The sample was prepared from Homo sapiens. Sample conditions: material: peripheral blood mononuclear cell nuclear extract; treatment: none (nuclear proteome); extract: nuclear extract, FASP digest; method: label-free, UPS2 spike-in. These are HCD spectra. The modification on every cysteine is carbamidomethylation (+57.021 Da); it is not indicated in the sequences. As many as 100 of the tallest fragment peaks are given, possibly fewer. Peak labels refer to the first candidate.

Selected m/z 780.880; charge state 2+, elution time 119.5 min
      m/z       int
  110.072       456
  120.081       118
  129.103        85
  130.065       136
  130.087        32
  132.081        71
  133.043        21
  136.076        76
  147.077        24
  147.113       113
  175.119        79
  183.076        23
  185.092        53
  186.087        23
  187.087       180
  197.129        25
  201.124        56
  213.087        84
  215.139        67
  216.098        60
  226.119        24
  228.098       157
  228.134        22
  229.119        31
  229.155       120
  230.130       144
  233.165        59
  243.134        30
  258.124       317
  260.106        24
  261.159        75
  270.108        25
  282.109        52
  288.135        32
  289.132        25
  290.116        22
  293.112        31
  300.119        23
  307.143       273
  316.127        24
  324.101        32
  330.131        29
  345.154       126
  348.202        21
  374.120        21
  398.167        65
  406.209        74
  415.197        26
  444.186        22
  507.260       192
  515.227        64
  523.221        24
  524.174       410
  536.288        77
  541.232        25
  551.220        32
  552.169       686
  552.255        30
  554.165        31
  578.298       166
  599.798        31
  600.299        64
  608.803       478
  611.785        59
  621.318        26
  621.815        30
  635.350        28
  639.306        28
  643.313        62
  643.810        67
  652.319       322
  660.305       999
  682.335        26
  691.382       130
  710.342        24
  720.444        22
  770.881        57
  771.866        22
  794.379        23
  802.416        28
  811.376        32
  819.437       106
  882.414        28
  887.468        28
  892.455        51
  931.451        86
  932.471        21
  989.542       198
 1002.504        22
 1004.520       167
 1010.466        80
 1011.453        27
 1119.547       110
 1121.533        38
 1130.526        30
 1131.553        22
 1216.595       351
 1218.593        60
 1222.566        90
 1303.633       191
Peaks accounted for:
y1-H2O	129.103
y1-NH3	130.087
imm C(cam)	133.043
y1	147.113
a2	230.130
b2	258.124
internal PDG	270.108
internal SPD-H2O	282.109
y2-H2O	289.132
y2-NH3	290.116
internal SPD	300.119
y2	307.143
b3	345.154
internal PDGQ	398.167
y3	406.209
y4	507.260
y5	578.298
y11-H2O++	599.798
y11++	608.803
internal PDGQQL	639.306
y12-H2O++	643.313
y12-NH3++	643.810
y12++	652.319
y6	691.382
prec-H2O++	771.866
y7-NH3	802.416
y7	819.437
y9	1004.520
y10	1119.547
y11	1216.595
y12	1303.633
Candidate: AWSPDGQQLATVCK [99%]
Mods: only the fixed ones
Elemental formula: C67H105N19O22S
Calculated monoisotopic mass: 1559.7402 Da
Share of listed intensity explained: 40%
Backbone bonds with an ion: 11 of 13
Protein: Coronin-7 (CORO7, P57737)
Measured neutral mass: 1559.745 Da